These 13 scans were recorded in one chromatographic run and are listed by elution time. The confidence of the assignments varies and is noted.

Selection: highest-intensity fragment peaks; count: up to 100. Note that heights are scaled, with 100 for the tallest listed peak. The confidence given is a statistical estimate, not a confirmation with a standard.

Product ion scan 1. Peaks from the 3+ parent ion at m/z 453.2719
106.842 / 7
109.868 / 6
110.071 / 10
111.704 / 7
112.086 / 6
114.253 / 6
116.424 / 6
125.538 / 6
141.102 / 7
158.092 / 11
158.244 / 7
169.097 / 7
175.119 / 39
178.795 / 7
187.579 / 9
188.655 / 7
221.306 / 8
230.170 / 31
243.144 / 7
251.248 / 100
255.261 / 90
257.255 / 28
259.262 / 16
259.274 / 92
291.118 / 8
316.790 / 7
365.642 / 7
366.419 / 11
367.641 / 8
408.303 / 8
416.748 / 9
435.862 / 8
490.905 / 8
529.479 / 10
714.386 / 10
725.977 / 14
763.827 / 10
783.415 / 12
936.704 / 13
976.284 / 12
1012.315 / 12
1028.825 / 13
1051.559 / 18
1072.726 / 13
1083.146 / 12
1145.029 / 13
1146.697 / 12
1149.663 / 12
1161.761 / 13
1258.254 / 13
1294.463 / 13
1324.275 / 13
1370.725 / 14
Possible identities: no reliable match
Precursor neutral mass: 1356.794 Da

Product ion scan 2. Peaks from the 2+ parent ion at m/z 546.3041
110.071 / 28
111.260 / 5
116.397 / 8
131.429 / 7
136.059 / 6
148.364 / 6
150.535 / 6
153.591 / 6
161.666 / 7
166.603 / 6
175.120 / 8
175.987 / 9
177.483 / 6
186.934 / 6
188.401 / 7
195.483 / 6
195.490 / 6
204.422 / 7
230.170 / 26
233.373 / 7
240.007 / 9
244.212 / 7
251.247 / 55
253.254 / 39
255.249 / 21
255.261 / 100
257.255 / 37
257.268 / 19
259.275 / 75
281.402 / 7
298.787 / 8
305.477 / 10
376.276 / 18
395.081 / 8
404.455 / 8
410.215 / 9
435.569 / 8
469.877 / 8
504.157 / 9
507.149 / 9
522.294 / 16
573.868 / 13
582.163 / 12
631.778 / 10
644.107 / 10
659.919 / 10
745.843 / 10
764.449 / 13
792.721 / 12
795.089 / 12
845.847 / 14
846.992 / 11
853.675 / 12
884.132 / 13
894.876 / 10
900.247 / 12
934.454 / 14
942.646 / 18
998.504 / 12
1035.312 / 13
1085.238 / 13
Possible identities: none found
Precursor neutral mass: 1090.594 Da

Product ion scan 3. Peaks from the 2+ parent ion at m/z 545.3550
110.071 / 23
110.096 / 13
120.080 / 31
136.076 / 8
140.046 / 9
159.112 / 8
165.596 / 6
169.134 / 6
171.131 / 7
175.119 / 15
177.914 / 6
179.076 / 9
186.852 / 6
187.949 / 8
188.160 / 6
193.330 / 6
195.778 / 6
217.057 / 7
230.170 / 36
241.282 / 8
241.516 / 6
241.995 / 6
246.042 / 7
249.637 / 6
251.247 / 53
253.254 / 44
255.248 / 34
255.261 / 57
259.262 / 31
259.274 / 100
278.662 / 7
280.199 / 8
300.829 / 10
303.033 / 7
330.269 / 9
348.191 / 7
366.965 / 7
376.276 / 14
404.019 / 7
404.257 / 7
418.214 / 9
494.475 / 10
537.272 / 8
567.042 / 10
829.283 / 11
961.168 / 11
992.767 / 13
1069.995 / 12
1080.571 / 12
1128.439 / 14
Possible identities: no reliable match
Precursor neutral mass: 1088.695 Da

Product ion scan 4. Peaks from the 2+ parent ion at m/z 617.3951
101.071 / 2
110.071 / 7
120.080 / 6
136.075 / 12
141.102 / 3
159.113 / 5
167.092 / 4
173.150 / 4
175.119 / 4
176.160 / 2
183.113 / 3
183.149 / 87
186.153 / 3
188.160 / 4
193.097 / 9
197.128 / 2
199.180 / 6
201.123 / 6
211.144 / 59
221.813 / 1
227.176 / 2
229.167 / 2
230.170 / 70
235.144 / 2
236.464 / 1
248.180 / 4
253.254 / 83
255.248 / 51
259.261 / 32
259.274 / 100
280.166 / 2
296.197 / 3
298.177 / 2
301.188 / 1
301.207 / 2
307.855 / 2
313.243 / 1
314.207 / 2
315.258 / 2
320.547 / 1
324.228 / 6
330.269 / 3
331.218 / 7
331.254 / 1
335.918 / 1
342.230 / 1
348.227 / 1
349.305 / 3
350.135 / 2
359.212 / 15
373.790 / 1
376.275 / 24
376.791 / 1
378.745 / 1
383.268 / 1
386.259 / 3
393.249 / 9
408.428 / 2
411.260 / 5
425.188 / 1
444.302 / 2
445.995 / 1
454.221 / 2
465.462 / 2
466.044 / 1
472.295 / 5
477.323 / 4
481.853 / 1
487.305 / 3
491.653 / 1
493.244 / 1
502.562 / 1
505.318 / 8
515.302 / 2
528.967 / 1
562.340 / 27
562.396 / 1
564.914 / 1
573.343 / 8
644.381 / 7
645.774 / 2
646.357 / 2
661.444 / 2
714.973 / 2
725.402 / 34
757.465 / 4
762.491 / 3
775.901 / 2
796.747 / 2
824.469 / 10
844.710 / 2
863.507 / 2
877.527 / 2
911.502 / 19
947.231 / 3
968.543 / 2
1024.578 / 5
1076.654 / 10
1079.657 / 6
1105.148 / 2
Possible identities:
1. [+229.1629]-ELTALTK[+229.1629], probability 65%
2. another sequence or form, probability 35%
Precursor neutral mass: 1232.776 Da
Peaks accounted for: 376.275 (y1 +K[+229.1629]), 477.323 (y2 +T), 661.444 (y4 +AL), 762.491 (y5 +T), 359.212 (b1 +[+229.1629]-E), 472.295 (b2 +L), 573.343 (b3 +T), 644.381 (b4 +A), 757.465 (b5 +L), 331.218 (a1), 444.302 (a2), 230.170 (intact tag)

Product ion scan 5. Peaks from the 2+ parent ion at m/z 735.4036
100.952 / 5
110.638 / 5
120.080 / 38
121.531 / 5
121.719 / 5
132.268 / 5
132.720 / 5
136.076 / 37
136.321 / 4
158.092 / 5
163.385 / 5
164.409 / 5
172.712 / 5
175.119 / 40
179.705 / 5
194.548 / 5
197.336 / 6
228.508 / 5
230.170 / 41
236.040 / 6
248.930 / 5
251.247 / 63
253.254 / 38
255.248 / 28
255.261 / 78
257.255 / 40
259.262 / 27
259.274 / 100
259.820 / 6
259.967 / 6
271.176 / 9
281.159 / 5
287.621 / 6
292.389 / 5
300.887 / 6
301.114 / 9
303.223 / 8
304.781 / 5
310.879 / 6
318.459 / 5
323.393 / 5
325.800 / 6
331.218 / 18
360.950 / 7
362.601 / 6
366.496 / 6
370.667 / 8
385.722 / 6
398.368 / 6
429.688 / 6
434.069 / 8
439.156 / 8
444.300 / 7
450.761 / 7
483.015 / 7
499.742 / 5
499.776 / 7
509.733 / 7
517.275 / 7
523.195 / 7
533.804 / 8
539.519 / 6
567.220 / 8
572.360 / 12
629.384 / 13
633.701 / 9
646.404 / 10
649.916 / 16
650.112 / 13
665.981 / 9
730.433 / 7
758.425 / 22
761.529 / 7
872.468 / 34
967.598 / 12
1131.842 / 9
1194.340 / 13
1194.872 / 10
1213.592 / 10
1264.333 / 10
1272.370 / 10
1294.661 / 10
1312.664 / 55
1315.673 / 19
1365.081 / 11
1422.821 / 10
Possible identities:
1. [+229.1629]-TIQGENFYLR, probability 85%
2. another sequence or form, probability 15%
Molecular formula: C64[13C]4H105N16[15N]O19; Error: +3.4 ppm; Precursor neutral mass: 1468.793 Da
Peaks accounted for: 175.119 (y1 +R), 331.218 (b1 +[+229.1629]-T), 444.300 (b2 +I), 572.360 (b3 +Q), 629.384 (b4 +G), 758.425 (b5 +E), 872.468 (b6 +N), 158.092 (y1-NH3), 271.176 (y2-NH3), 303.223 (a1), 730.433 (a5), 301.114 (GEN internal), 120.080 (imm F), 136.076 (imm Y), 230.170 (intact tag)

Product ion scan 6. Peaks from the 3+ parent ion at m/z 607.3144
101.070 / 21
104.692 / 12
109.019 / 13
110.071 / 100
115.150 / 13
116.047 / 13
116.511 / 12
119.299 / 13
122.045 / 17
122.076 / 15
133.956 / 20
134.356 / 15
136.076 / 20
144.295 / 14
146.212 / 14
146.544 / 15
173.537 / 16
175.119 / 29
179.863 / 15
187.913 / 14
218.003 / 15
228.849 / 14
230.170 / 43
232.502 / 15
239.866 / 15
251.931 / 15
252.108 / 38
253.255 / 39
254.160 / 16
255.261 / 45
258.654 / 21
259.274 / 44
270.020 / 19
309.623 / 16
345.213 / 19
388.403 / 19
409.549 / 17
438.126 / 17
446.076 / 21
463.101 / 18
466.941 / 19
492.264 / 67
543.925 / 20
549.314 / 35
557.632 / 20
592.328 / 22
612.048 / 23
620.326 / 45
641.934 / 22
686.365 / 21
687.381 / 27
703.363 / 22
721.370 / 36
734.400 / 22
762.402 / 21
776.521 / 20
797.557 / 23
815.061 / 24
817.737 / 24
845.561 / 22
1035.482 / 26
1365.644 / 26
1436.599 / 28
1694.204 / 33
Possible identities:
1. [+229.1629]-FDQTAQDVHNFIR, probability 80%
2. another sequence or form, probability 20%
Precursor neutral mass: 1818.921 Da
Peaks accounted for: 175.119 (y1 +R), 549.314 (y4 +NFI), 686.365 (y5 +H), 492.264 (b2 +[+229.1629]-FD), 620.326 (b3 +Q), 721.370 (b4 +T), 1035.482 (b7 +AQD), 703.363 (b4-H2O), 592.328 (a3), 101.070 (imm Q), 110.071 (imm H), 230.170 (intact tag)

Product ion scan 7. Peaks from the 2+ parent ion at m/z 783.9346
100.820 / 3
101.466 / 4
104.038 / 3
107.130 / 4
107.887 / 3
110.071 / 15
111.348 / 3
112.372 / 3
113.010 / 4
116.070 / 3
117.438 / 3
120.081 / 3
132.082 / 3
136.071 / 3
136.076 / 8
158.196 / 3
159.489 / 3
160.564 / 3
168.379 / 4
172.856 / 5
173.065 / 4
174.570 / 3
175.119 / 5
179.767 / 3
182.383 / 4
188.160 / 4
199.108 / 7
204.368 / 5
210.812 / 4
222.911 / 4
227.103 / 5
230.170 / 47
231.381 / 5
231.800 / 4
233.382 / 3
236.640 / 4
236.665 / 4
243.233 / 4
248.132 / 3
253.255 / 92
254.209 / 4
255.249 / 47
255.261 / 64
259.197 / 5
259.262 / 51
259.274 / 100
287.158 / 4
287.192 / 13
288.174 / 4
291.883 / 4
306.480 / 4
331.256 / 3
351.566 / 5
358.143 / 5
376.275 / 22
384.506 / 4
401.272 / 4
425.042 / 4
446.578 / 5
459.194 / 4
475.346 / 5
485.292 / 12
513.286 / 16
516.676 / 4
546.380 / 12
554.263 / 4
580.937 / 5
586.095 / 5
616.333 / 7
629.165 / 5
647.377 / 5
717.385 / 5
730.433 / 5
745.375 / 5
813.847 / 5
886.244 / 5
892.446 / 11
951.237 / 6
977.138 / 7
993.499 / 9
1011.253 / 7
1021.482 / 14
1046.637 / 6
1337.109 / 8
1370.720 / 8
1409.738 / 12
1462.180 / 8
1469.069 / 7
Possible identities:
1. [+229.1629]-GPEMTFEAVK[+229.1629], probability 85%
2. another sequence or form, probability 15%
Molecular formula: C65[13C]8H117N13[15N]2O20S; Error: +1.1 ppm; Precursor neutral mass: 1565.855 Da
Peaks accounted for: 376.275 (y1 +K[+229.1629]), 475.346 (y2 +V), 546.380 (y3 +A), 287.192 (b1 +[+229.1629]-G), 513.286 (b3 +PE), 745.375 (b5 +MT), 892.446 (b6 +F), 1021.482 (b7 +E), 259.197 (a1), 485.292 (a3), 717.385 (a5), 120.081 (imm F), 230.170 (intact tag)

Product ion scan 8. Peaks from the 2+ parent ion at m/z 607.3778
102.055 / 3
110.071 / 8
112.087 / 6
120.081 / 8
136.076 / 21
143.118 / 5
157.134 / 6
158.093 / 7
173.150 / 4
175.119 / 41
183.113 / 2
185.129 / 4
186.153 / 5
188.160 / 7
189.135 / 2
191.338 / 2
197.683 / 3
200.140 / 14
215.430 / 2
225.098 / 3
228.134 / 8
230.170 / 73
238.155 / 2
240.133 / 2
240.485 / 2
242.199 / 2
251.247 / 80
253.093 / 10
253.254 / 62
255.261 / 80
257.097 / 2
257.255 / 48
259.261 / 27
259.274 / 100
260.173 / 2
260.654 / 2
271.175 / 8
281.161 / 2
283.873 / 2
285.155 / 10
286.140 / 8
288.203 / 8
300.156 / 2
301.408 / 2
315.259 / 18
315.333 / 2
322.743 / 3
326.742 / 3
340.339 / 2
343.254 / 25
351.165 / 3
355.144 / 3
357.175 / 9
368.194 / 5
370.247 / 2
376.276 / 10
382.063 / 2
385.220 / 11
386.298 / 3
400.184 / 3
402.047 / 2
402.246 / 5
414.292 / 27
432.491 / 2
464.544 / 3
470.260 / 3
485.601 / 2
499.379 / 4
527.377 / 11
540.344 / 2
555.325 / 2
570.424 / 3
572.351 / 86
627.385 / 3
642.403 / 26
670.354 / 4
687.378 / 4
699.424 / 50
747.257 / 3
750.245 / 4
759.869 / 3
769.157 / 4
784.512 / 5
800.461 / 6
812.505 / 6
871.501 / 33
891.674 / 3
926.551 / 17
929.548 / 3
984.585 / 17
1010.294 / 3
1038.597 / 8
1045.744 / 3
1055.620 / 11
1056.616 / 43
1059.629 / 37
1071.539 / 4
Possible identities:
1. [+229.1629]-LALGEVNIR, probability 70%
2. another sequence or form, probability 30%
Precursor neutral mass: 1212.741 Da
Peaks accounted for: 175.119 (y1 +R), 288.203 (y2 +I), 402.246 (y3 +N), 687.378 (y6 +GEV), 800.461 (y7 +L), 871.501 (y8 +A), 343.254 (b1 +[+229.1629]-L), 414.292 (b2 +A), 527.377 (b3 +L), 812.505 (b6 +GEV), 926.551 (b7 +N), 158.093 (y1-NH3), 271.175 (y2-NH3), 385.220 (y3-NH3), 670.354 (y6-NH3), 315.259 (a1), 386.298 (a2), 499.379 (a3), 784.512 (a6), 102.055 (imm E), 112.087 (imm R-NH3), 230.170 (intact tag)

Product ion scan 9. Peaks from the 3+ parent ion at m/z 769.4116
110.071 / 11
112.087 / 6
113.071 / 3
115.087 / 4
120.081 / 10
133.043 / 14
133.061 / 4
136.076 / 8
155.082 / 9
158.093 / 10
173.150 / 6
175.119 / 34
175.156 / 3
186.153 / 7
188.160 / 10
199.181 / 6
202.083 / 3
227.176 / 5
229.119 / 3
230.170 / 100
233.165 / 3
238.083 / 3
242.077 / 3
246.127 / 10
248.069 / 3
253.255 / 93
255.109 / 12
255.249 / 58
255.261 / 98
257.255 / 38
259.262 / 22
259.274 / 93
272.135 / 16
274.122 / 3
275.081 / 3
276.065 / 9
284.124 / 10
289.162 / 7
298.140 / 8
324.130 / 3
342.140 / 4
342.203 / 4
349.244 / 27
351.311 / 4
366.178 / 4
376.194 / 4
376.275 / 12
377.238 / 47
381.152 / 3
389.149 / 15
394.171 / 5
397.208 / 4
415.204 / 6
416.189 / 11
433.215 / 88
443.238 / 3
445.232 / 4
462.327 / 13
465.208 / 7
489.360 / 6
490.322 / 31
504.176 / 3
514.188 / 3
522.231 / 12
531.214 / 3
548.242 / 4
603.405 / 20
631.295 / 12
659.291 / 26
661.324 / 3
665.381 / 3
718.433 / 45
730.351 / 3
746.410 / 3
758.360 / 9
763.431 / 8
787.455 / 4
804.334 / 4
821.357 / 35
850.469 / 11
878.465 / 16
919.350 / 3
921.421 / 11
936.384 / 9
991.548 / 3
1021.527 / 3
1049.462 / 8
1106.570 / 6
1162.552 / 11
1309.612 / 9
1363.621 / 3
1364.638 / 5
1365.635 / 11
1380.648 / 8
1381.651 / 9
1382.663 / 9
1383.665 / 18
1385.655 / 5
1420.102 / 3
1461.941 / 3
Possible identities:
1. [+42.0106]-VDHAGHVYLPGELIC[+57.0215]NLK[+229.1629], probability 90%
Molecular formula: C101[13C]4H165N26[15N]O29S; Error: +1.6 ppm; Precursor neutral mass: 2305.213 Da
Peaks accounted for: 376.275 (y1 +K[+229.1629]), 489.360 (y2 +L), 603.405 (y3 +N), 763.431 (y4 +C[+57.0215]), 394.171 (b3 +[+42.0106]-VDH), 465.208 (b4 +A), 522.231 (b5 +G), 659.291 (b6 +H), 758.360 (b7 +V), 921.421 (b8 +Y), 746.410 (y4-NH3), 229.119 (a2), 366.178 (a3), 631.295 (a6), 110.071 (imm H), 133.043 (imm C(cam)), 136.076 (imm Y), 230.170 (intact tag)

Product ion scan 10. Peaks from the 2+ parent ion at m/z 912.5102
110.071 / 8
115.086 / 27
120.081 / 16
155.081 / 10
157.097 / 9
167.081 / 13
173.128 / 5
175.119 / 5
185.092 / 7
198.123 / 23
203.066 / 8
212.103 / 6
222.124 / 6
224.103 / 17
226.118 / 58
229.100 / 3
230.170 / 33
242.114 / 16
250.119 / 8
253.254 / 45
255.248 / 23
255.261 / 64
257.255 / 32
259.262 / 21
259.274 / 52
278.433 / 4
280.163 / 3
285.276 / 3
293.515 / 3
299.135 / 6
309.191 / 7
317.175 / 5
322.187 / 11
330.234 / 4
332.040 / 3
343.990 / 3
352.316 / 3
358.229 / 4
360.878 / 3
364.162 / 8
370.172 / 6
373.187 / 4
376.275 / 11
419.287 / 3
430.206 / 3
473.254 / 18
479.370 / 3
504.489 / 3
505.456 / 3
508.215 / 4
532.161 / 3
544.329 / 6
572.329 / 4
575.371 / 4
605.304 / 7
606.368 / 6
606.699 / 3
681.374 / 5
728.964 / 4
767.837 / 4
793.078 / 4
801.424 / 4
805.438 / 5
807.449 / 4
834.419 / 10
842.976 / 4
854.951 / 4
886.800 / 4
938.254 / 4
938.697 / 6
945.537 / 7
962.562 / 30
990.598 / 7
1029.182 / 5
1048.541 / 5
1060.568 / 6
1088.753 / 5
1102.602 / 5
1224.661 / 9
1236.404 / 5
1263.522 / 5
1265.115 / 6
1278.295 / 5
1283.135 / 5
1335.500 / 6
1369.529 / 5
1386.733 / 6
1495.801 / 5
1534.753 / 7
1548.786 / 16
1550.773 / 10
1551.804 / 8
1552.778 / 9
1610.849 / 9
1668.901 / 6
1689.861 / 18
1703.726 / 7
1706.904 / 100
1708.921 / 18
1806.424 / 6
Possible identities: unknown
Precursor neutral mass: 1823.006 Da

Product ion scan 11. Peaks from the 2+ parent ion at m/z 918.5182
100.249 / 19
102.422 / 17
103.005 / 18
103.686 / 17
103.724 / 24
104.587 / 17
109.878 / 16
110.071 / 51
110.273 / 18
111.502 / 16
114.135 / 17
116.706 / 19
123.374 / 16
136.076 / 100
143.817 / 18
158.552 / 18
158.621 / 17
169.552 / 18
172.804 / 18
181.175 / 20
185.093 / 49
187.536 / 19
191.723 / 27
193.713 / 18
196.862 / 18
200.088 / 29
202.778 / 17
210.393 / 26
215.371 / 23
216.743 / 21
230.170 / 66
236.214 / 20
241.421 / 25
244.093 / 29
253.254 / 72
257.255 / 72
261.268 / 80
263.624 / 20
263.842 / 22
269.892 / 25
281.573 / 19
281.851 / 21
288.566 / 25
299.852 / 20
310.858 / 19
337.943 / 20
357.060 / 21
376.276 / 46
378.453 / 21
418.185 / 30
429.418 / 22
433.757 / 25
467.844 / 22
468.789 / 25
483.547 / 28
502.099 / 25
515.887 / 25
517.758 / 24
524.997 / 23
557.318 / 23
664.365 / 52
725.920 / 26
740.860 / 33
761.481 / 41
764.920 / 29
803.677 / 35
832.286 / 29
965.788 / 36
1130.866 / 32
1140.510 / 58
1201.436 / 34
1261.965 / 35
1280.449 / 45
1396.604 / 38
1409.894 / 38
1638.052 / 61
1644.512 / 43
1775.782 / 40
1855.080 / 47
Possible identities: no confident match
Precursor neutral mass: 1835.022 Da

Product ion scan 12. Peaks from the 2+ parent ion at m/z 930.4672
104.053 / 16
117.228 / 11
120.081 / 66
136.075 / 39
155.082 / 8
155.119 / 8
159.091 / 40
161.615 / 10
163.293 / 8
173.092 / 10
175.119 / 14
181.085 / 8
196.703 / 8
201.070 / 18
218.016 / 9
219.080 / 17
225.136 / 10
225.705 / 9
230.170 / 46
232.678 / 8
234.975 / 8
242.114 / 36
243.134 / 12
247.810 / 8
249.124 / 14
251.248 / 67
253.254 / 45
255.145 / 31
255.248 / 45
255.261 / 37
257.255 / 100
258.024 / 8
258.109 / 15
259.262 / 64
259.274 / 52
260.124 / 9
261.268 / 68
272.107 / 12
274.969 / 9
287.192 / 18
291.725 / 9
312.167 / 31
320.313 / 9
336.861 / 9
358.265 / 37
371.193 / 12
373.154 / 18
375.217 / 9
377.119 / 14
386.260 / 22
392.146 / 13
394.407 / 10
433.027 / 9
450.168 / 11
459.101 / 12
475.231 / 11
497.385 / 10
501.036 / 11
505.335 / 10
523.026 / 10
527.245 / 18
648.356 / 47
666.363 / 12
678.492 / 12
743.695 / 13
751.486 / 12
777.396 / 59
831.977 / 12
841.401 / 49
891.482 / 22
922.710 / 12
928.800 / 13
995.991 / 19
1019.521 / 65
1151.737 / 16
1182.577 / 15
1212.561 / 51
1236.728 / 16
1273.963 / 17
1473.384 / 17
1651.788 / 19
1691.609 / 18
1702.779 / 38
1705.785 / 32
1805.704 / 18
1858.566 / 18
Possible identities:
1. [+229.1629]-GVFDELEYWYGPR, probability 70%
2. another sequence or form, probability 30%
Precursor neutral mass: 1858.920 Da
Peaks accounted for: 175.119 (y1 +R), 841.401 (y6), 1212.561 (y9 +ELE), 287.192 (b1 +[+229.1629]-G), 386.260 (b2 +V), 648.356 (b4 +FD), 777.396 (b5 +E), 1019.521 (b7 +LE), 1182.577 (b8 +Y), 255.145 (y2-NH3), 312.167 (y3-NH3), 475.231 (y4-NH3), 358.265 (a2), 505.335 (a3), 392.146 (FDE internal), 120.081 (imm F), 136.075 (imm Y), 159.091 (imm W), 230.170 (intact tag)

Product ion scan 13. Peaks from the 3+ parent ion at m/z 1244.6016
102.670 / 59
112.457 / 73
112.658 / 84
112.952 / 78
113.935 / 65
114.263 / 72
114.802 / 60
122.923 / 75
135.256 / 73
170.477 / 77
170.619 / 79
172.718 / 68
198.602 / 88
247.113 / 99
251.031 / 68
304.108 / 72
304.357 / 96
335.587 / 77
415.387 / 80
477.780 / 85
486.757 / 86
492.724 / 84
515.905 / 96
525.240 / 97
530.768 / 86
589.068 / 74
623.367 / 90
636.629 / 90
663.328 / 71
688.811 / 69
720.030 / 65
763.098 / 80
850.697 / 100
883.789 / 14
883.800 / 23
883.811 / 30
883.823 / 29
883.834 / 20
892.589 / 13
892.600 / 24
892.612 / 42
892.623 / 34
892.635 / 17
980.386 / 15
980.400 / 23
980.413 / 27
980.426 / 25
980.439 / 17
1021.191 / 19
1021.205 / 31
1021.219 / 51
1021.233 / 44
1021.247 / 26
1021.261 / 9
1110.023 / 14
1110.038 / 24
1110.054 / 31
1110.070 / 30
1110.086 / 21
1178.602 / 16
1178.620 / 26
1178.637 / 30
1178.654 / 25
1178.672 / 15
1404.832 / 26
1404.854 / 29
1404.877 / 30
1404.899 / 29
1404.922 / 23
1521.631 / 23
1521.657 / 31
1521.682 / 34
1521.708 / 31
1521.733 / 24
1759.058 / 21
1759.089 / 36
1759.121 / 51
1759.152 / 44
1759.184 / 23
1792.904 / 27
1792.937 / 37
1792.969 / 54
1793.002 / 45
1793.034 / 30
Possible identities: unidentified
Precursor neutral mass: 3730.783 Da

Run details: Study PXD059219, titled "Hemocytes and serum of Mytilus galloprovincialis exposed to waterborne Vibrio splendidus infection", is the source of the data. Sample organism: Mytilus galloprovincialis. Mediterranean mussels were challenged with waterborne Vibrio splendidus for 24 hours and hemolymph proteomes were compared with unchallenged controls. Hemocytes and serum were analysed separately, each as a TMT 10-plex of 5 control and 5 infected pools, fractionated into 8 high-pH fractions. Experimental condition: run type: fraction series; material: hemocytes; tmt mix: 5 control and 5 Vibrio splendidus infected pools; fraction: high pH fraction 5. Proteins were subjected to digestion with trypsin. For these measurements the instrument was LTQ Orbitrap Elite.